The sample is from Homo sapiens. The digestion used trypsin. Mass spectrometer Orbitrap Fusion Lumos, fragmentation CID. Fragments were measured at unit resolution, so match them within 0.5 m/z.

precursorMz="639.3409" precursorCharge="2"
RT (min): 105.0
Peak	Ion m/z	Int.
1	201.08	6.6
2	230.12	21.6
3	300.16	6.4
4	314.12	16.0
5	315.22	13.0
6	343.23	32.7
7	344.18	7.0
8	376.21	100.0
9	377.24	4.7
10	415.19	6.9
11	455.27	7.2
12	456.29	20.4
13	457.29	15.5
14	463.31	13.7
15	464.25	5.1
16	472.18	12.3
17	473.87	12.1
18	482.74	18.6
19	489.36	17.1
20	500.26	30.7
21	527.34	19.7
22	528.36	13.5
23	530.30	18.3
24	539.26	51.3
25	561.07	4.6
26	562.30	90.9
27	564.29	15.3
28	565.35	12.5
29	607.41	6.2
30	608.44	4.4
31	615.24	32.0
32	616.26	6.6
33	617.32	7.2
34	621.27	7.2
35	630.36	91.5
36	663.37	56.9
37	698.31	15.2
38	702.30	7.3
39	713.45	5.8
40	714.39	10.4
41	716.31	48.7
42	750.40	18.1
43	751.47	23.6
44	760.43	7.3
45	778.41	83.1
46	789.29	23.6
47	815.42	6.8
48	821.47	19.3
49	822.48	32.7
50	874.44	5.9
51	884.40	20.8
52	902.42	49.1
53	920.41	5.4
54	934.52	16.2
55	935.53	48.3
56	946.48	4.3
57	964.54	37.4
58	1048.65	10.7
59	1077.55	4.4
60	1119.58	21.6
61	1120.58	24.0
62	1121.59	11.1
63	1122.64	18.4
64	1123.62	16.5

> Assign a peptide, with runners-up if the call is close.
AELWDTWK[TMT6plex], almost certain, 99%

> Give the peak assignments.
376.21 y1 | 562.30 y2 | 663.37 y3 | 778.41 y4 | 964.54 y5 | 482.74 y5 2+ | 1077.55 y6 | 539.26 y6 2+ | 201.08 b2 | 314.12 b3 | 500.26 b4 | 615.24 b5 | 716.31 b6 | 902.42 b7 | 760.43 y4-H2O | 946.48 y5-H2O | 473.87 y5-H2O 2+ | 530.30 y6-H2O 2+ | 698.31 b6-H2O | 884.40 b7-H2O | 874.44 a7 | 630.36 p-H2O 2+ | 377.24 y1 isotope | 616.26 b5 isotope

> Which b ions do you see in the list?
b2, b3, b4, b5, b6 and b7.

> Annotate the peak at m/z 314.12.
m/z 314.12 = b3; the first 3 residues (AEL), charge 1+.

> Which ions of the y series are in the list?
y1, y2, y3, y4, y5 and y6.